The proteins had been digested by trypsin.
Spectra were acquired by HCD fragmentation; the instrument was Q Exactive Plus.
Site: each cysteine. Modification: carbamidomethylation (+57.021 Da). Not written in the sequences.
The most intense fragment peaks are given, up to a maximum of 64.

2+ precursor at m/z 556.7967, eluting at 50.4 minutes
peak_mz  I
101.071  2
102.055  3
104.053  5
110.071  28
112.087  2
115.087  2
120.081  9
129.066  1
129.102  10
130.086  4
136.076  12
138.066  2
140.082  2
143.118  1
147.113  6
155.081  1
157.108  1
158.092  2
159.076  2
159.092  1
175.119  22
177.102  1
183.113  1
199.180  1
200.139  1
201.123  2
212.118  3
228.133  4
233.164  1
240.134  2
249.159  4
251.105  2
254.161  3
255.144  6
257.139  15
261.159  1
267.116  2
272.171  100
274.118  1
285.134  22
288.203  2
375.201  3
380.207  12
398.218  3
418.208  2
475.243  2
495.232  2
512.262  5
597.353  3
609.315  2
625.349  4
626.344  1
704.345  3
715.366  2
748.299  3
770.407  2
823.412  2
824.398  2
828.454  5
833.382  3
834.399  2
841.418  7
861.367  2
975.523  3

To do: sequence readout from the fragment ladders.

From precursor m/z 556.7967 and charge 2+, the neutral mass comes to 1111.579 Da.

From a start of water plus a proton (19.018), the y ions read from the C-terminal end:
y1 175.119: +156.101 = R
y2 272.171: +97.052 = P
y? 715.366: +443.195 = a gap, left open
y? 828.454: +113.088 = L/I
y? 975.523: +147.069 = F
Difference between MH+ and the last y ion: 137.06 = H

b ladder as read from the N-terminus, with a proton (1.007) as the base:
b2 285.134: +284.127 = a gap consistent with F + H
b3 398.218: +113.084 = L/I
b4 512.262: +114.044 = N
b5 625.349: +113.087 = L/I
b7 841.418: +216.069 = a gap consistent with D + T, or E + S
MH+ - H2O - last b ion: 253.16 = a gap consistent with P + R

What the steps support is HFLNL<gap 216.069>PR; they leave the rest open. L = Leu or Ile.

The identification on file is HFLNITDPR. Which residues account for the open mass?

216.069: TD, 216.075 by calculation
Its calculated mass is 1111.577 Da, and the precursor gives 1111.579.

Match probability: 99%
Peak annotations: 110.071 -> imm H | 112.087 -> imm R-NH3 | 120.081 -> imm F | 157.108 -> y1-H2O | 158.092 -> y1-NH3 | 175.119 -> y1 | 200.139 -> internal-LN-CO | 228.133 -> internal-LN | 233.164 -> internal-FL-CO | 254.161 -> y2-H2O | 255.144 -> y2-NH3 | 257.139 -> a2 | 261.159 -> internal-FL | 272.171 -> y2 | 285.134 -> b2 | 375.201 -> internal-FLN | 380.207 -> b3-H2O | 398.218 -> b3 | 495.232 -> b4-NH3 | 512.262 -> b4 | 597.353 -> a5 | 625.349 -> b5 | 715.366 -> y6 | 823.412 -> b7-H2O | 824.398 -> b7-NH3 | 828.454 -> y7 | 841.418 -> b7 | 975.523 -> y8